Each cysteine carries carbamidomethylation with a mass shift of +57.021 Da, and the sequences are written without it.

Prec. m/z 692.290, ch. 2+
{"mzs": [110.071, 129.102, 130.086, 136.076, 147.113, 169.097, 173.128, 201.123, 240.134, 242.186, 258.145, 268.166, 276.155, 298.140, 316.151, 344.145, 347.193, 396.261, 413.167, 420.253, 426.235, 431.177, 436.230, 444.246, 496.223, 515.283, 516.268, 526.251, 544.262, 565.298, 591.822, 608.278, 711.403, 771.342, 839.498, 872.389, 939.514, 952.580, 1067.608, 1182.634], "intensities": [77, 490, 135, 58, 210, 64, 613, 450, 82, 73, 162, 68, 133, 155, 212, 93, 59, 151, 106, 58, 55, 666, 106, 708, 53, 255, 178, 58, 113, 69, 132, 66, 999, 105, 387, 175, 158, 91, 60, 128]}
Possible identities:
1. DW(ox)GHTYGDGFGR (prob. 0.30)
2. DWGH(ox)TYGDGFGR (prob. 0.05)
Peaks accounted for, assuming the first:
110.07 → imm. H
136.08 → imm. Y
436.23 → y4
496.22 → y9-H2O++
608.28 → y6
771.34 → y7
872.39 → y8

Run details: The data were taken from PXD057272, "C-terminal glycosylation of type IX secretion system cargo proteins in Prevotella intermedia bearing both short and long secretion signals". Source organism: Prevotella intermedia ATCC 25611 = DSM 20706. The sample: strain: ATCC 25611; medium: brain-heart infusion and tryptic soy broth with hemin, vitamin K and cysteine; time: 24 h growth. For digestion, trypsin was used. Recorded on Orbitrap Fusion Lumos.